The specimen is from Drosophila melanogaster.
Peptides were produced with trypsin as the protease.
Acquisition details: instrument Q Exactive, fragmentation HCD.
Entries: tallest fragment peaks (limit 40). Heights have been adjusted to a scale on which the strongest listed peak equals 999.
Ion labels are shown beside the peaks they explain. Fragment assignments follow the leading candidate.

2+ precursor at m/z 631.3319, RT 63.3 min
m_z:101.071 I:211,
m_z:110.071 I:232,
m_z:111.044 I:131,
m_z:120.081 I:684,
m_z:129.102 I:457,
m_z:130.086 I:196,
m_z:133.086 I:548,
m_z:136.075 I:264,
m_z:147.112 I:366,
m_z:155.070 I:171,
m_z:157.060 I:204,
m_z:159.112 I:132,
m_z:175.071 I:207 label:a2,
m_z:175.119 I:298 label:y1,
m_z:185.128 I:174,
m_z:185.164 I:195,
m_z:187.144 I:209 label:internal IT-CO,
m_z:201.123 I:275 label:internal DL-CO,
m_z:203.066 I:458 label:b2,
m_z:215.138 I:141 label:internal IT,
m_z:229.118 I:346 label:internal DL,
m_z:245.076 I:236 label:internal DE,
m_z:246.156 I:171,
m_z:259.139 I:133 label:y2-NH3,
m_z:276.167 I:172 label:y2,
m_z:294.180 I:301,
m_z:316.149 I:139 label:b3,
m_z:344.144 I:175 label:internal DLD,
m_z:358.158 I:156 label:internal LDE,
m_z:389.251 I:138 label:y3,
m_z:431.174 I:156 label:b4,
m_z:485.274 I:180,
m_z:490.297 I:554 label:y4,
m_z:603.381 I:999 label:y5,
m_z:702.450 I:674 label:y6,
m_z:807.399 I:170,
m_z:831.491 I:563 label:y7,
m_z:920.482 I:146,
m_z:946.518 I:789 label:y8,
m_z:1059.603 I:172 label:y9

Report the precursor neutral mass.
Neutral mass = 2 × (m/z − 1.00728) = 1260.649 Da.

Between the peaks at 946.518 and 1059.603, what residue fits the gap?
Gap: 113.085 | Match: leucine or isoleucine (L/I) | Residue mass: 113.084

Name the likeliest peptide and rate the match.
SDLDEVITLTR
Estimated confidence: 90%

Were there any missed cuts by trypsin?
None were missed.

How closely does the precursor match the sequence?
Calc. m/z 631.3353, error -5.5 ppm.

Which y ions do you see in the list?
y1, y2, y3, y4, y5, y6, y7, y8 and y9.

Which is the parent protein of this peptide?
Survival of motor neuron-related-splicing factor 30 (Spf30, Q95RI7), residues 33 to 43.